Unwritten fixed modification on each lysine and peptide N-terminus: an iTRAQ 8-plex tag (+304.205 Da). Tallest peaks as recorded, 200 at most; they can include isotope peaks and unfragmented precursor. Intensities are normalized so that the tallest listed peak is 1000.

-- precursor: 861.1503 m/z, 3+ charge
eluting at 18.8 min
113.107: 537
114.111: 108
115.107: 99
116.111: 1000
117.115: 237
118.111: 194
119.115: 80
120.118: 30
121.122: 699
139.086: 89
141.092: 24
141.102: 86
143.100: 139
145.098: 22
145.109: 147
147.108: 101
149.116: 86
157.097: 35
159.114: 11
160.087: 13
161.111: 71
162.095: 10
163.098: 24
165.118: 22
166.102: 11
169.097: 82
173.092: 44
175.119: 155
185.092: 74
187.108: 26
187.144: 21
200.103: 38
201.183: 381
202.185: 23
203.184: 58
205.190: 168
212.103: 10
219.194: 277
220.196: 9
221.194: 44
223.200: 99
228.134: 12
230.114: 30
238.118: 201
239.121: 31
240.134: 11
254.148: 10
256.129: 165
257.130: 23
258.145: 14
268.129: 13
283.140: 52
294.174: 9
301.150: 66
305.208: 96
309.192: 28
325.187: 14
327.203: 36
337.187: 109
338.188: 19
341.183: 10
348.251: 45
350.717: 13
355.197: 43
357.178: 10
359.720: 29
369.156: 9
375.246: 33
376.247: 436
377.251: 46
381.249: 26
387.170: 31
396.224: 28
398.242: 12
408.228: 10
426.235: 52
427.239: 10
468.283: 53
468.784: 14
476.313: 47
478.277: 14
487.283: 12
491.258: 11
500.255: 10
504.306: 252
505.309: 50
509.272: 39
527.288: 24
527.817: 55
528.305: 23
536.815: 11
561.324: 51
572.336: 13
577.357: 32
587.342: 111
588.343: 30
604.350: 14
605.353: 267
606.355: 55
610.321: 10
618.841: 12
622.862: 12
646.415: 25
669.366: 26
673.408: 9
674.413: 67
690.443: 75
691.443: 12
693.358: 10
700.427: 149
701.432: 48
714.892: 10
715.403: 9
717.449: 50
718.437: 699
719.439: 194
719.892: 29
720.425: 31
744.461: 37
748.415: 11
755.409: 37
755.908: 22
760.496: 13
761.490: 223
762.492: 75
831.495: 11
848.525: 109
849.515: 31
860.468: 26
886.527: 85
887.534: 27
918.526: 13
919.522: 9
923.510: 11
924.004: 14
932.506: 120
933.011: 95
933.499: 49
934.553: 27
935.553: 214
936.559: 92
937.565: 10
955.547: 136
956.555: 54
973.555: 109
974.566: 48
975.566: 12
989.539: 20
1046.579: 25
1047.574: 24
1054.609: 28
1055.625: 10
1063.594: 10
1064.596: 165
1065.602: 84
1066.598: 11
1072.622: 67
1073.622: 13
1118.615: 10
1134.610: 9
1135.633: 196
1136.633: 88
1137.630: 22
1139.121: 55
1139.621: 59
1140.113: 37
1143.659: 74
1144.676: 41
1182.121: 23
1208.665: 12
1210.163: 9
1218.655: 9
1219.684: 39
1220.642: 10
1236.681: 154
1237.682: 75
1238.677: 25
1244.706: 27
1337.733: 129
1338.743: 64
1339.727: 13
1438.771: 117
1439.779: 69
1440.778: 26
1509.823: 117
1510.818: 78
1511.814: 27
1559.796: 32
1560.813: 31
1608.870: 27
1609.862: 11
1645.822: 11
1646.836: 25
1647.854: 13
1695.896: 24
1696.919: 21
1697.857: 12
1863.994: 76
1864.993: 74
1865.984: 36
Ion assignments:
175.119 y1 +R
761.490 y4 +PGK
381.249 y4^2
848.525 y5 +S
935.553 y6 +S
468.283 y6^2
1064.596 y7 +E
1135.633 y8 +A
1236.681 y9 +T
618.841 y9^2
1337.733 y10 +T
669.366 y10^2
1438.771 y11 +T
719.892 y11^2
1509.823 y12 +A
755.409 y12^2
1608.870 y13 +V
1695.896 y14 +S
1863.994 y16 +PA
932.506 y16^2
376.247 b1 +A
504.306 b2 +Q
605.353 b3 +T
718.437 b4 +L
886.527 b6 +PA
973.555 b7 +S
1072.622 b8 +V
1143.659 b9 +A
1244.706 b10 +T
744.461 y4-NH3
831.495 y5-NH3
918.526 y6-NH3
1046.579 y7-H2O
1118.615 y8-NH3
1218.655 y9-H2O
610.321 y9-NH3^2
923.510 y16-H2O^2
924.004 y16-NH3^2
487.283 b2-NH3
587.342 b3-H2O
700.427 b4-H2O
955.547 b7-H2O
1054.609 b8-H2O
348.251 a1
476.313 a2
577.357 a3
690.443 a4
141.102 PA-CO internal
145.098 AT-CO internal
157.097 SP-CO internal
169.097 PA internal
173.092 AT internal
185.092 SP internal
187.108 SV internal
212.103 QT-H2O internal
230.114 QT internal
238.118 PAS-H2O internal
240.134 ASV-H2O internal
256.129 PAS internal
258.145 ASV internal
355.197 PASV internal
426.235 PASVA internal
674.413 SPGK internal
113.107 reporter
114.111 reporter
115.107 reporter
116.111 reporter
117.115 reporter
118.111 reporter
119.115 reporter
120.118 reporter
121.122 reporter
239.121 PAS-H2O internal 13C
257.130 PAS internal 13C
377.251 b1 13C
427.239 PASVA internal 13C
468.784 y6^2 13C
505.309 b2 13C
588.343 b3-H2O 13C
606.355 b3 13C
691.443 a4 13C
701.432 b4-H2O 13C
719.439 b4 13C
755.908 y12^2 13C
762.492 y4 13C
887.534 b6 13C
919.522 y6-NH3 13C
933.011 y16^2 13C
936.559 y6 13C
937.565 y6 13C2
956.555 b7-H2O 13C
974.566 b7 13C
975.566 b7 13C2
1047.574 y7-H2O 13C
1065.602 y7 13C
1066.598 y7 13C2
1073.622 b8 13C
1136.633 y8 13C
1137.630 y8 13C2
1237.682 y9 13C
1238.677 y9 13C2
1338.743 y10 13C
1439.779 y11 13C
1440.778 y11 13C2
1510.818 y12 13C
1511.814 y12 13C2
1609.862 y13 13C
1864.993 y16 13C
1865.984 y16 13C2
Possible identities:
* AQTLPASVATTTAESSPGKR (near certain)
Mods: only the fixed ones
From protein: PH domain-containing protein (A0A3Q1EDY7)
Protein positions: 94-113
Organism: Acanthochromis polyacanthus
Measured neutral mass: 2580.429 Da
Residues the ladder does not order: P5-A6, P17-K19

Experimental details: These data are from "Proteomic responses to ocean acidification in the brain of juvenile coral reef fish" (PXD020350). Origin (species): Acanthochromis polyacanthus. Recorded for this sample: material: whole brain; time: juvenile, 5 weeks old; extract: protein, tryptic peptides, SCX fractionated; mixed channels: control and elevated CO2 (short-term, long-term, inter-generational) for sensitive and tolerant parental phenotypes. Digestion enzyme: trypsin. The instrument in this experiment was Q Exactive HF.